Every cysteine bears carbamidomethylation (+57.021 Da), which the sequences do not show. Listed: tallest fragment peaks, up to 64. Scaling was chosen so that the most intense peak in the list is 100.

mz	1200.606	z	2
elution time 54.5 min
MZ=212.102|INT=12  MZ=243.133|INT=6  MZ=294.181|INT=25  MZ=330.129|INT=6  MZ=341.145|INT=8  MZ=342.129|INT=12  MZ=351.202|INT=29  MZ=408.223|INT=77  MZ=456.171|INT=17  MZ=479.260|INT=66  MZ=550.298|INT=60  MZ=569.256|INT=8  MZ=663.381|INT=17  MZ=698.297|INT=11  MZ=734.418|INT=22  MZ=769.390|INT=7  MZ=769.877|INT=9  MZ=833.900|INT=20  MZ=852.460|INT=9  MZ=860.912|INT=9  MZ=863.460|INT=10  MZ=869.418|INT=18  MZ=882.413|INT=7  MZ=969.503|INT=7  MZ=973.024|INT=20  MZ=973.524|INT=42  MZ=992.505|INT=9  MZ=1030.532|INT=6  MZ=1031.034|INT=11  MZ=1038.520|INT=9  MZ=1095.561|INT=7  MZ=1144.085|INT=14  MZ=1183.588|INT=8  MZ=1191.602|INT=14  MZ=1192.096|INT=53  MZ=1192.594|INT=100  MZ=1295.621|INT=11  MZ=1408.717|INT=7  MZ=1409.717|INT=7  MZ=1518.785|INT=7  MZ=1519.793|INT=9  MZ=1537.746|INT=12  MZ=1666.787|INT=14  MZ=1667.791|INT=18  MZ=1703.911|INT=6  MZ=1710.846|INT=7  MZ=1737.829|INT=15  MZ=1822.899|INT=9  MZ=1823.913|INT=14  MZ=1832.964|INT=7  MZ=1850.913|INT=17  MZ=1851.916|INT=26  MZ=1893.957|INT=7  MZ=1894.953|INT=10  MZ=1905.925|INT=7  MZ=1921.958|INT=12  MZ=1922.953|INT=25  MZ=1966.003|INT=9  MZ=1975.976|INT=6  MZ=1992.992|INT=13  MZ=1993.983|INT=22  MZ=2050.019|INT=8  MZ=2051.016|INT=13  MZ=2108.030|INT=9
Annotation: {"y2": 294.18, "y3": 351.20, "y4": 408.22, "y5": 479.26, "y6": 550.30, "y7": 663.38, "y8": 734.42, "y9": 863.46, "y10": 992.51, "y14": 1518.79, "y18(2+)": 973.02, "y19(2+)": 1030.53, "b2": 212.10, "b3": 341.15, "b4": 456.17, "b5": 569.26, "b6": 698.30, "b8": 882.41, "b9": 1038.52, "b11": 1295.62, "b12": 1408.72, "b13": 1537.75, "b14": 1666.79, "b14(2+)": 833.90, "b15": 1737.83, "b15(2+)": 869.42, "b16": 1850.91, "b17": 1921.96, "b18": 1992.99, "b19": 2050.02, "b15-NH3(2+)": 860.91, "a17": 1893.96, "parent-H2O(2+)": 1191.60, "parent-NH3(2+)": 1192.10, "internal-LE": 243.13, "internal-EEA": 330.13, "internal-PED": 342.13, "y18(2+) isotope": 973.52, "y19(2+) isotope": 1031.03, "parent-NH3(2+) isotope": 1192.59, "b12 isotope": 1409.72, "y14 isotope": 1519.79, "b14 isotope": 1667.79, "b16 isotope": 1851.92, "a17 isotope": 1894.95, "b17 isotope": 1922.95, "b18 isotope": 1993.98, "b19 isotope": 2051.02}
Sequence: NPEDLEAIRQELEEALAAGGFK (0.99)
PTMs: none | Formula: C104H166N28O37 | Calculated mass: 2399.1969 Da | Bond coverage: 17 of 21 | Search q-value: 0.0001 | Taxon: Coprothermobacter proteolyticus | Order taken from the database: N1-P2, A7-I8, Q10-E11, F21-K22

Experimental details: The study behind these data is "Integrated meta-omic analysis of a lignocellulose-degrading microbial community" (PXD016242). Sample details: organism: SEM1b microbial consortium (Ruminiclostridium thermocellum, Coprothermobacter proteolyticus, Methanothermobacter thermautotrophicus and others); material: cells from culture; medium: spruce cellulose medium; time: 18 h. Digestion enzyme: trypsin. The instrument was Q Exactive, and the fragmentation method was HCD.